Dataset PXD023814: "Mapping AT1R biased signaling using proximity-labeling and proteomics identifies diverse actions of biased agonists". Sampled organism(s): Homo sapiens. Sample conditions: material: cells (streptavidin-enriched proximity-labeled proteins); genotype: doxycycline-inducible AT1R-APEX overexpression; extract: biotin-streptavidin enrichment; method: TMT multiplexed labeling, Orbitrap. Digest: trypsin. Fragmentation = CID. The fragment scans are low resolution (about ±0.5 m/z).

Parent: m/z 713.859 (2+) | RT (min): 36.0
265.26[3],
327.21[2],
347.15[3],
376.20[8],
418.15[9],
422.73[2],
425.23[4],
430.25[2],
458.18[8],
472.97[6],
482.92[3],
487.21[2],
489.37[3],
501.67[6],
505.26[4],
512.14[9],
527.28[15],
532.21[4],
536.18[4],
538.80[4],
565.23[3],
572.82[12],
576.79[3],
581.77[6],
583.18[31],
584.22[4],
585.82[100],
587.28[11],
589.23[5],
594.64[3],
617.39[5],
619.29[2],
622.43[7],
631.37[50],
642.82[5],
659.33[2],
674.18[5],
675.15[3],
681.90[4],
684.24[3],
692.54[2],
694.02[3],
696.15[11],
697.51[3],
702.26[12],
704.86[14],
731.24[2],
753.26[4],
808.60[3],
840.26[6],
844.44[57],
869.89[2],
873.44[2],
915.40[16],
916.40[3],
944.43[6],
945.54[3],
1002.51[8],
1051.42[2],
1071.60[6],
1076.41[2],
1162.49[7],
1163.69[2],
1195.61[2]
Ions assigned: 425.23 = y3 | 512.14 = y4 | 583.18 = y5 | 696.15 = y6 | 753.26 = y7 | 840.26 = y8 | 587.28 = b3 | 731.24 = b5 | 844.44 = b6 | 915.40 = b7 | 1002.51 = b8 | 1162.49 = b9 | 565.23 = y5-H2O | 704.86 = precursor-H2O++ | 584.22 = y5 isotope | 916.40 = b7 isotope | 1163.69 = b9 isotope
Candidate peptides:
* [+229.1629]-EDISGIASC[+57.0215]VF: 99%
Modified residues: a TMT 6/10/11-plex tag on the N-terminus and carbamidomethylation on C9
Monoisotopic mass: 1425.7013 Da
Explained intensity: 35%
Protein match: Lethal(2) giant larvae protein homolog 1 (LLGL1, Q15334)
Protein positions: 907-917
Species: Homo sapiens
Order not shown by the fragments: E1-I3, V10-F11